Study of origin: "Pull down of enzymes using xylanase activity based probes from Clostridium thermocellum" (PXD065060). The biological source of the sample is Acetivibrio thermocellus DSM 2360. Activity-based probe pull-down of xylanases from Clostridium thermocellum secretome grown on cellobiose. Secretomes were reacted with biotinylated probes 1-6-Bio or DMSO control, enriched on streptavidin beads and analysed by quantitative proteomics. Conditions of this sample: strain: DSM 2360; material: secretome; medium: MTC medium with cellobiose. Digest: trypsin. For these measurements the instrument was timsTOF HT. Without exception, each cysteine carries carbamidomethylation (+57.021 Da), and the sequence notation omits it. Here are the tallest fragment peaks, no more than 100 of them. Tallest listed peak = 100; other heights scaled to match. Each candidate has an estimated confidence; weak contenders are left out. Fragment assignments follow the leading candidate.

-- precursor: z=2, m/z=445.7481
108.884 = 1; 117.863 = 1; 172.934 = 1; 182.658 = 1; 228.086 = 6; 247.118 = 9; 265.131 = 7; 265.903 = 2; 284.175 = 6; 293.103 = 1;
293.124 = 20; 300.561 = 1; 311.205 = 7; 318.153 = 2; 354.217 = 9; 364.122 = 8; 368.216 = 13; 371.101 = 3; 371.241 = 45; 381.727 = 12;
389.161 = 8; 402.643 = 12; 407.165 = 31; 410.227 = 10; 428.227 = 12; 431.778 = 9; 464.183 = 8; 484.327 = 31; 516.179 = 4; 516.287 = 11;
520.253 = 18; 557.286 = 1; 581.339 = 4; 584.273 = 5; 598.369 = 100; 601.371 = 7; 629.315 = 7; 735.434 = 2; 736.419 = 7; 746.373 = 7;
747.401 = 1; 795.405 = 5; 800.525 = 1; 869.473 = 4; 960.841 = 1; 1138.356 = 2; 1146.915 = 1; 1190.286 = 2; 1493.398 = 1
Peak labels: 371.241: y3 +PVR, 484.327: y4 +I, 598.369: y5 +N, 735.434: y6 +H, 368.216: y6²⁺, 293.124: b2 +[+26.0157]-EH, 407.165: b3 +N, 520.253: b4 +I, 354.217: y3-NH3, 581.339: y5-NH3, 389.161: b3-H2O, 265.131: a2
Proposed sequence: [+26.0157]-EHNIPVR (strong, 85%)
PTMs: an acetaldehyde adduct on the N-terminus | Theoretical neutral mass: 889.4770 Da | Error: +5.2 ppm | Intensity explained: 61% | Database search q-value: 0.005 | Precursor neutral mass: 889.482 Da | Order taken from the database: P5-R7